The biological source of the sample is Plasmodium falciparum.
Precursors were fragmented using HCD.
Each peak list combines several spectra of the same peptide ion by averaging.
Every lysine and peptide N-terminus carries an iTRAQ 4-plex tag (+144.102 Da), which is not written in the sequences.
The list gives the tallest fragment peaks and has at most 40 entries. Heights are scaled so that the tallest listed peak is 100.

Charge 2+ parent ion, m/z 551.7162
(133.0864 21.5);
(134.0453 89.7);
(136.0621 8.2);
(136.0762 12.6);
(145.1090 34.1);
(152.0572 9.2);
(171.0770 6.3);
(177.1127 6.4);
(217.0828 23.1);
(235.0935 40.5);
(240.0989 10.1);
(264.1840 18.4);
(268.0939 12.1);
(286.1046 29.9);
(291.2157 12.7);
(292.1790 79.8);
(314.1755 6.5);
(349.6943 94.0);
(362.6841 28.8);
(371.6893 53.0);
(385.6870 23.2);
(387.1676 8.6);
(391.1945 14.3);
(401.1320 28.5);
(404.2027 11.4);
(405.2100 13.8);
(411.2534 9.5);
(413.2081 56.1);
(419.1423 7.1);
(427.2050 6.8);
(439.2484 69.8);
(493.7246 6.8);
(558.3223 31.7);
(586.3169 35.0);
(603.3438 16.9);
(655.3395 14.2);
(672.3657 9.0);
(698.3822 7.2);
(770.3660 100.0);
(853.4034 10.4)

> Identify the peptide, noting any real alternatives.
FFFS(+79.97)DTD
Match confidence: 99%

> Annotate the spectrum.
134.0453 = y1; 145.1090 = whole tag; 217.0828 = y2-H2O; 235.0935 = y2; 264.1840 = a1; 292.1790 = b1; 411.2534 = a2; 419.1423 = y4-H3PO4; 439.2484 = b2; 558.3223 = a3; 586.3169 = b3; 655.3395 = b4-H3PO4; 770.3660 = b5-H3PO4

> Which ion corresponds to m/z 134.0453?
m/z 134.0453 = y1; the last residue (D), charge 1+.

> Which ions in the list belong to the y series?
y1 and y2.

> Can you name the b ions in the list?
b1, b2 and b3.